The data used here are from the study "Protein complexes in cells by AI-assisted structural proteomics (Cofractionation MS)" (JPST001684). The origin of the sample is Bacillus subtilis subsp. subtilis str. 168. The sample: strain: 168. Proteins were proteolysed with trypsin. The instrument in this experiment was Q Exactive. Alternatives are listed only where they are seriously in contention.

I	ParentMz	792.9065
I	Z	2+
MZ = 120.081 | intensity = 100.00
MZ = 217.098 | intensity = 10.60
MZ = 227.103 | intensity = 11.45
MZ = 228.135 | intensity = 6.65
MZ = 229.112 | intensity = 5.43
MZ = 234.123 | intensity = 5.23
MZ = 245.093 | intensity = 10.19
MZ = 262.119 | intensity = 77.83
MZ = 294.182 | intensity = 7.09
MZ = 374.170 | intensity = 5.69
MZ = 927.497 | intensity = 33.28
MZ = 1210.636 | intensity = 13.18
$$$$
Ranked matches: {"FNLGPEPEFFLFK": 0.80, "something else": 0.20}
Explained peaks:
120.081: immonium F
227.103: int PE
228.135: int NL
234.123: a2
245.093: b2-17
262.119: b2
294.182: y2
374.170: int PEF
927.497: y7
1210.636: y10